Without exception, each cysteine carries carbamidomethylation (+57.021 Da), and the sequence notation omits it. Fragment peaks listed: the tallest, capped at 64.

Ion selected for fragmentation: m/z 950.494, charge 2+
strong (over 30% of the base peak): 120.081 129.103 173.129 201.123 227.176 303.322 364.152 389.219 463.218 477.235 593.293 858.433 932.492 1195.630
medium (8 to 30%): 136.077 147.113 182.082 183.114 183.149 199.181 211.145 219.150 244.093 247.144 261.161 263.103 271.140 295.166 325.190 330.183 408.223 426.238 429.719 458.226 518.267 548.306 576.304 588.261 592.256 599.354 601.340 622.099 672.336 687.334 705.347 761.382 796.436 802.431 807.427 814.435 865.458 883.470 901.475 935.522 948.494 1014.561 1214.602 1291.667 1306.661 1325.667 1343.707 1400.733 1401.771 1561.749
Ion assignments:
- 182.08: y1+ +Y
- 295.17: y2+ +L
- 807.43: y7+
- 935.52: y8+ +K
- 1195.63: y10+ +PY
- 201.12: b2+ +VT
- 463.22: b4+ +FD
- 576.30: b5+ +I
- 705.35: b6+ +E
- 1306.66: y11-H2O+
- 183.11: b2-H2O+
- 330.18: b3-H2O+
- 687.33: b6-H2O+
- 173.13: a2+
- 548.31: a5+
- 325.19: int. PIN
- 364.15: int. TFD
- 389.22: int. PYK
- 426.24: int. PINT
- 477.24: int. TFDI
- 599.35: int. PYKPI
- 120.08: imm(F)
- 136.08: imm(Y)
Leading candidate: VTFDIEPYKPINTSLY
Confidence: 0.99
PTMs: none | Elemental formula: C90H134N18O27 | Theoretical neutral mass: 1898.9666 Da | Bond coverage: 8 of 15 | Observed mass: 1898.973 Da | Cleavage: one end was not made by the enzyme

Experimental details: The proteins underwent trypsin digestion. Fragmentation mode: HCD.